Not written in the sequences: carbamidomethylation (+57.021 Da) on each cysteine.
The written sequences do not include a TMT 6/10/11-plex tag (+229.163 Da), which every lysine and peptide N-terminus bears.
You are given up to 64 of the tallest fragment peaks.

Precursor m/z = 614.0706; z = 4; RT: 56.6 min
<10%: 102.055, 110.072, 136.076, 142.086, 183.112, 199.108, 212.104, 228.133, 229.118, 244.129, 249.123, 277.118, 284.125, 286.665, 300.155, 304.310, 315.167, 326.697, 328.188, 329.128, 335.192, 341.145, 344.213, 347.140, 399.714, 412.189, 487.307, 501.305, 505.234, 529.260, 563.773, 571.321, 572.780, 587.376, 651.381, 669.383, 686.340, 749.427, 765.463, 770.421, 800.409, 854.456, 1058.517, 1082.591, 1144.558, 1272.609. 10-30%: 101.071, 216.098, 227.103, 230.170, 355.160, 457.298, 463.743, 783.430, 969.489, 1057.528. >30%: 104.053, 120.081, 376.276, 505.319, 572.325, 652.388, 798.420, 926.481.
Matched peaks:
  101.071 Imm-Q
  102.055 Imm-E
  104.053 Imm-M
  120.081 Imm-F
  199.108 internal PE-CO
  216.098 internal SQ
  227.103 internal PE
  228.133 internal QV
  229.118 internal LD
  230.170 whole tag
  249.123 internal FE-CO
  277.118 internal FE
  300.155 internal LDA
  315.167 internal SQV
  326.697 y_3++
  328.188 internal VLD
  329.128 internal QMS-H2O
  344.213 b_1
  347.140 internal QMS
  355.160 internal PEQ
  376.276 y_1
  457.298 b_2
  487.307 y_2-H2O
  505.319 y_2
  572.325 b_3
  652.388 y_3
  669.383 b_4
  770.421 a_5
  783.430 y_4
  798.420 b_5
  854.456 y_5
  926.481 b_6
  969.489 y_6
  1057.528 b_7
  1082.591 y_7
  1144.558 b_8
  1272.609 b_9
Suggested sequence: NLDPEQMSQVLDAMFEK, high
Mods: only the fixed ones | Chemical formula: C101[13C]8H175N23[15N]2O34S2 | Theoretical neutral mass: 2452.2384 Da | Error: +6.1 ppm | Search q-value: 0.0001 | Source protein: cAMP-dependent protein kinase type II-beta regulatory subunit (Prkar2b, P12369) | Position in protein: 155-171 | Protein's organism: Rattus norvegicus | Stretches of unproven order: none

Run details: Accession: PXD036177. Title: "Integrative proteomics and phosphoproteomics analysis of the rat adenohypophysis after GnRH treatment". The origin of the sample is Rattus norvegicus. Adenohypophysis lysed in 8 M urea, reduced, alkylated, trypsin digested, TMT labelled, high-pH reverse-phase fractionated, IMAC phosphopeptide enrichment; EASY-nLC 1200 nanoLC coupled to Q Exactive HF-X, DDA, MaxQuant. The sample: material: adenohypophysis; multiplexed conditions: negative control and GnRH (gonadorelin) treated. Enzymatic digestion was performed using trypsin. Ion dissociation was performed by HCD.